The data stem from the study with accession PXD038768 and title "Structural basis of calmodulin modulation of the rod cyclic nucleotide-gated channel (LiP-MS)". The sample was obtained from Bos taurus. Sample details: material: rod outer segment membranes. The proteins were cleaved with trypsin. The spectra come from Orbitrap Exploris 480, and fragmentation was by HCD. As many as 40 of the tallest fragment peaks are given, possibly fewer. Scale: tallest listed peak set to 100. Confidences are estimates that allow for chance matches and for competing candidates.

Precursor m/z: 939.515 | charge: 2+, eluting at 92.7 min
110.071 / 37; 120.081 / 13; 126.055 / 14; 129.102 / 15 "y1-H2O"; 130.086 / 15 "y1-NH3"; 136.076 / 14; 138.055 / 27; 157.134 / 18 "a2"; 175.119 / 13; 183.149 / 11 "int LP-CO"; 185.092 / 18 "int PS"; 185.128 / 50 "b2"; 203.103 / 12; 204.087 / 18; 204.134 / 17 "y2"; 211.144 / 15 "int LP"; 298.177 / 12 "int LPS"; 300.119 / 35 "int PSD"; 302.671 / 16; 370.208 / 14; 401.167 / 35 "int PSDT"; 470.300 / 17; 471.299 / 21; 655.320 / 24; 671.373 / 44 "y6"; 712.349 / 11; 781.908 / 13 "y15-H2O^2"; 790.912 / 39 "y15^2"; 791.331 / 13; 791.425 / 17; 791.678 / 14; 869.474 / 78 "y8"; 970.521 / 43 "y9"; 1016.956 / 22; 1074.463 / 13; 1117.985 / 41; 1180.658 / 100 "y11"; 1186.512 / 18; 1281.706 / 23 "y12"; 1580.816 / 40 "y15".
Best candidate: ALLPSDTPITPTPEQIGK
Confidence: good
Matched intensity: 61%; Cleavages seen: 8 of 17; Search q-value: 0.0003; Observed mass: 1877.015 Da; Termini: one end was not made by the enzyme; Residues whose order the peaks leave open: A1-L2, P4-D6, P8-I9, P11-T12, P13-I16, G17-K18